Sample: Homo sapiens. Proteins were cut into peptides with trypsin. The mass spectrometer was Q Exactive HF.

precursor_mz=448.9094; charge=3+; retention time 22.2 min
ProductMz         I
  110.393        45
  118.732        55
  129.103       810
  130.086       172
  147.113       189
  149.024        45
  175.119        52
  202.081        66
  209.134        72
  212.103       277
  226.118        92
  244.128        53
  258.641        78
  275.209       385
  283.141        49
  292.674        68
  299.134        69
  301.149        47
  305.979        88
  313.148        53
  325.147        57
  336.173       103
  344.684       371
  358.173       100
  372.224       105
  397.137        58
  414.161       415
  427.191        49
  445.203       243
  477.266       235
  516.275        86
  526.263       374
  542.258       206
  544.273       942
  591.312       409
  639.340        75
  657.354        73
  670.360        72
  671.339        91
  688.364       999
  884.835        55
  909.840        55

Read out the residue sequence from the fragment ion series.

At charge 3+, a precursor m/z of 448.9094 gives a neutral mass of 1343.706 Da.

y series from the C-terminal end, starting value H2O + H+ (19.018):
y1 147.113: +128.095 = K
y2 275.209: +128.096 = K
y4 477.266: +202.057 = a gap, perhaps D + S
y5 591.312: +114.046 = N
y6 688.364: +97.052 = P
MH+ - last y ion: 656.35 = residues left unassigned

b-ion series, N-terminus onward, starting at 1.007 (a proton):
b? 301.149: +300.142 = a gap, perhaps H + Y, or N + W
b? 358.173: +57.024 = G
b? 445.203: +87.030 = S
b? 544.273: +99.070 = V
b? 657.354: +113.081 = L/I

Together the steps give [300.142 Da]GSVLPN[202.057 Da]KK, with each open stretch written as its mass. I and L are not distinguished.

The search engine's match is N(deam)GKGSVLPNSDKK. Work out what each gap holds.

Gap 300.142 -> N(deam)GK (300.143)
Gap 202.057 -> SD (202.059)
Its calculated mass is 1343.704 Da, and the precursor gives 1343.706.

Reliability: secure
Matched peaks: 688.364 y6 | 544.273 b6 | 129.103 y1-H2O | 414.161 int PNSD | 591.312 y5 | 275.209 y2 | 526.263 b6-H2O | 344.684 y6++ | 212.103 int PN | 445.203 b5 | 477.266 y4 | 542.258 int PNSDK | 147.113 y1 | 130.086 y1-NH3 | 372.224 y3-H2O | 336.173 y6-NH3++ | 358.173 b4 | 671.339 y6-NH3 | 516.275 a6 | 639.340 b7-H2O | 657.354 b7 | 670.360 y6-H2O | 299.134 int PNS | 202.081 int NS | 244.128 int DK | 283.141 b3-H2O | 427.191 b5-H2O | 301.149 b3